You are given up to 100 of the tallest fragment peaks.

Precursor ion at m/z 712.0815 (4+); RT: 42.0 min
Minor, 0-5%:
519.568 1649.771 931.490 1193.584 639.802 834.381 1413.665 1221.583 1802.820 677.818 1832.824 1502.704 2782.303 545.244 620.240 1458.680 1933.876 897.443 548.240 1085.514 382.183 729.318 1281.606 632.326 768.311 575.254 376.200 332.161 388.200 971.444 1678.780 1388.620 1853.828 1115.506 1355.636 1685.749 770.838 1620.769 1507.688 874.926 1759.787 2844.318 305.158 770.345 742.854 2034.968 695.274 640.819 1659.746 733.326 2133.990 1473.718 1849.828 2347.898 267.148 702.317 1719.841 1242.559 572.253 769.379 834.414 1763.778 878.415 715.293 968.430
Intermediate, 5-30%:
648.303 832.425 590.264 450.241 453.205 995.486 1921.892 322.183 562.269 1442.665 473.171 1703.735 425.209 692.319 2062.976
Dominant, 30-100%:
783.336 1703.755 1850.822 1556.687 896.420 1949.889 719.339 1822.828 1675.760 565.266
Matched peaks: 783.336 -> y6 | 1703.755 -> b14 | 1850.822 -> b15 | 1556.687 -> b13 | 896.420 -> y7 | 1949.889 -> b16 | 719.339 -> y6-64 | 1822.828 -> a15 | 1675.760 -> a14 | 565.266 -> y4 | 648.303 -> y5-64 | 832.425 -> y7-64 | 590.264 -> b5 | 450.241 -> y3 | 453.205 -> b4 | 995.486 -> y8 | 1921.892 -> a16 | 322.183 -> y2 | 562.269 -> a5 | 473.171 -> internal HGYD | 425.209 -> a4 | 2062.976 -> b17 | 519.568 -> b13(3+) | 931.490 -> y8-64 | 1193.584 -> a10 | 639.802 -> b11(2+) | 834.381 -> b7 | 1221.583 -> b10 | 1832.824 -> b15-18 | 548.240 -> y4-17 | 382.183 -> internal HPF | 632.326 -> internal PFHLH | 332.161 -> internal IAM[+15.9949] | 971.444 -> b8 | 1685.749 -> b14-18 | 305.158 -> y2-17 | 2034.968 -> a17 | 695.274 -> y5-17 | 2133.990 -> b18 | 572.253 -> b5-18 | 878.415 -> y7-18
Best match: SDLHHPFHLHGYDFFVIAM[+15.9949]DQFR 99%
Theoretical neutral mass: 2844.3231 Da
Mass error: -9.2 ppm
Share of listed intensity explained: 88%
Bonds covered: 15 of 22
Neutral mass: 2844.297 Da
Cleavage: one end was not made by the enzyme
Residues the ladder does not order: S1-H4, P6-F7, L9-H10, Y12-D13, F22-R23

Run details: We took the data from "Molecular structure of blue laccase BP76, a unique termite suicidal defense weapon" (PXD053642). Source organism: Neocapritermes taracua. The sample: material: purified blue laccase BP76 protein; extract: LysC and trypsin digest. Digestion enzyme: trypsin. Instrument: timsTOF SCP.